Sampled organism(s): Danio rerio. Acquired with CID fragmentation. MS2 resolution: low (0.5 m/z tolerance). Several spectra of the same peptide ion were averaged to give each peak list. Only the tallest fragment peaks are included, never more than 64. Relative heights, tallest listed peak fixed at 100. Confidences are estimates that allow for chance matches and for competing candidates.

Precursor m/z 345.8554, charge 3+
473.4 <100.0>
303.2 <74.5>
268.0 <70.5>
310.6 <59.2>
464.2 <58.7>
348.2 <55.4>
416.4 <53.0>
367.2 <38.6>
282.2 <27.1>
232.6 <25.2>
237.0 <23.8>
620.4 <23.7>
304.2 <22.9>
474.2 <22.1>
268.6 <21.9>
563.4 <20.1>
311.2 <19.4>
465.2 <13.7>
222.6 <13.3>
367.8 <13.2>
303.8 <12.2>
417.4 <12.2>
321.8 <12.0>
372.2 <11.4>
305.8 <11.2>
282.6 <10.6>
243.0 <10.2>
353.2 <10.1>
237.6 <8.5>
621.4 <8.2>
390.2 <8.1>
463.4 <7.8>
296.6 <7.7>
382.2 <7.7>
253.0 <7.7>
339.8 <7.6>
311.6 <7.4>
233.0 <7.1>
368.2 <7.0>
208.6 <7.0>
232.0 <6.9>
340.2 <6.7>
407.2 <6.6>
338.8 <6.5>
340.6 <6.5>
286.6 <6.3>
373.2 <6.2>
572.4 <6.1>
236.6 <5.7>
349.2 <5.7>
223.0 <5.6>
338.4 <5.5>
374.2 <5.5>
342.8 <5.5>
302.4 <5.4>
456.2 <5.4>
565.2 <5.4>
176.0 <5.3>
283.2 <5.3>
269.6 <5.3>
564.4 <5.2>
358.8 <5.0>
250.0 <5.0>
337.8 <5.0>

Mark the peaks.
[(303.2, "y2 +QR"), (416.4, "y3 +L"), (473.4, "y4 +G"), (237.6, "y4++"), (572.4, "y5 +V"), (464.2, "b3 +RFC[Carbamidomethyl]"), (232.6, "b3++"), (563.4, "b4 +V"), (282.2, "b4++"), (620.4, "b5 +G"), (310.6, "b5++"), (417.4, "y3 iso1"), (465.2, "b3 iso1"), (474.2, "y4 iso1"), (564.4, "b4 iso1"), (621.4, "b5 iso1")]

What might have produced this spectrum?
RFC[Carbamidomethyl]VGLQR
Certainty: 98%

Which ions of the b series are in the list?
b3, b4 and b5.

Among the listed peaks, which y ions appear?
y2, y3, y4 and y5.

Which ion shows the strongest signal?
m/z 473.4 = y4; the last 4 residues (GLQR), charge 1+.

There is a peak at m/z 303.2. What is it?
The ion observed at m/z 303.2 is y2. It represents the last 2 residues (QR), charge 1+.